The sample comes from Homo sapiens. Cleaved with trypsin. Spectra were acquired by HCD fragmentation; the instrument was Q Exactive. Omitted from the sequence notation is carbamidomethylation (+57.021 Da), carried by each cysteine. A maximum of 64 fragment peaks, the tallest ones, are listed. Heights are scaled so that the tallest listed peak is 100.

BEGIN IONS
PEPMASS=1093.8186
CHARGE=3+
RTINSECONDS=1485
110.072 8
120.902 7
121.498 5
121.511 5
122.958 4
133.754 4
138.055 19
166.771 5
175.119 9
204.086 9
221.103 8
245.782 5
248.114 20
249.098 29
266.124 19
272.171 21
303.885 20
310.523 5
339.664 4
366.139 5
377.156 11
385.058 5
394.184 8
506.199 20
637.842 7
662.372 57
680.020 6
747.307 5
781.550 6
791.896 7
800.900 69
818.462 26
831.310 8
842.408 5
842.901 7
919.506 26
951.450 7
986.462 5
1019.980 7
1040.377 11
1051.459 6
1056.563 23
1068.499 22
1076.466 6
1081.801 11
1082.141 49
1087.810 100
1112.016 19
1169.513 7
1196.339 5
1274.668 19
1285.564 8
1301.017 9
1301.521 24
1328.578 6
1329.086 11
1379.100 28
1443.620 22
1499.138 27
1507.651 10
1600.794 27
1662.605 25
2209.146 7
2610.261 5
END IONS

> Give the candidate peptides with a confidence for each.
1. QHQETSACDSPHGEDGPGDFAHTGVPGHVPR, probability 99%

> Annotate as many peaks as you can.
1087.810: parent-H2O+++
800.900: y16++
662.372: y6
249.098: b2-NH3
1379.100: y27++
1600.794: y16
1499.138: y29-NH3++
919.506: y9
818.462: y8
1662.605: b15-NH3
1301.521: b25-NH3++ iso1
1056.563: y10
1443.620: y28++
1068.499: y21++
272.171: y2
506.199: b4-NH3
248.114: b2-H2O
266.124: b2
1112.016: y22++
1274.668: y12
1040.377: b9-NH3
1329.086: y26++ iso1
377.156: b3-NH3
1507.651: y29++
1301.017: b25-NH3++
175.119: y1
110.072: imm(H)
394.184: b3
831.310: b15-H2O++
791.896: y16-H2O++
951.450: y19++
1019.980: y20++
637.842: y12++
1328.578: y26++

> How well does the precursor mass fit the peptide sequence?
We calculate m/z 1093.8134, so the error is +4.7 ppm.

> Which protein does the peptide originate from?
Transforming acidic coiled-coil-containing protein 2 (TACC2, O95359), residues 1599 to 1629.